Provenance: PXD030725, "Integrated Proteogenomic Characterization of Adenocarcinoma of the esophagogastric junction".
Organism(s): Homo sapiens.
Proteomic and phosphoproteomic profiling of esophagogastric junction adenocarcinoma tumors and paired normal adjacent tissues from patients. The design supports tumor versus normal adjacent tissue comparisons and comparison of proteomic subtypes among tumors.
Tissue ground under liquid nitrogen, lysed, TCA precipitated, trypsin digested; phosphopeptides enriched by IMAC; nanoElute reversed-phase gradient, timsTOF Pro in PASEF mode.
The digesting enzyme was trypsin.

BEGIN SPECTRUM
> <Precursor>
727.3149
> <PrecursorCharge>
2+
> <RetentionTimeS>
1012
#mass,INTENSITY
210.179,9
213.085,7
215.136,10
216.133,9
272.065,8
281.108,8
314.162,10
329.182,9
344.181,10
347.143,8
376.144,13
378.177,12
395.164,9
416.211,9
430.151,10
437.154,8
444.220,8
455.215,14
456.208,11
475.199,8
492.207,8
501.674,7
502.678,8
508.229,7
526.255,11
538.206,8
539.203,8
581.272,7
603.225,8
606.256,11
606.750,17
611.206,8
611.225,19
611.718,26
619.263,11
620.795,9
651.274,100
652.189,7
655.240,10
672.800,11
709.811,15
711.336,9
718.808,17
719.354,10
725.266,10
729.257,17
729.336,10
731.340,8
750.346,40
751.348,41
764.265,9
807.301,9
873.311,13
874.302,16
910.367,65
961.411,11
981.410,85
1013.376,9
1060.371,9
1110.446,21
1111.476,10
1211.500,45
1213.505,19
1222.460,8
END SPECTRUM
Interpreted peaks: y6 651.274; y7 +V 750.346; y8 +C(+57.02) 910.367; y9 +A 981.410; y10 +E 1110.446; y11 +T 1211.500; y11++ 606.256; b3 +EIT 344.181; y3-H2O 329.182; b4-H2O 455.215; b5-H2O 526.255; a2 215.136; prec-NH3++ 718.808
First choice: EITEAC(+57.02)VGSC(+57.02)EAK - secure
Modifications: carbamidomethylation on C6 and carbamidomethylation on C10
Chemical formula: C57H96N16O24S2
Calculated monoisotopic mass: 1452.6225 Da
Backbone bonds with an ion: 6 of 12
Protein: Transcription initiation factor TFIID subunit 6 (TAF6, P49848)
Position in protein: 226-238
Organism: Homo sapiens
Order taken from the database: E1-I2, G8-K13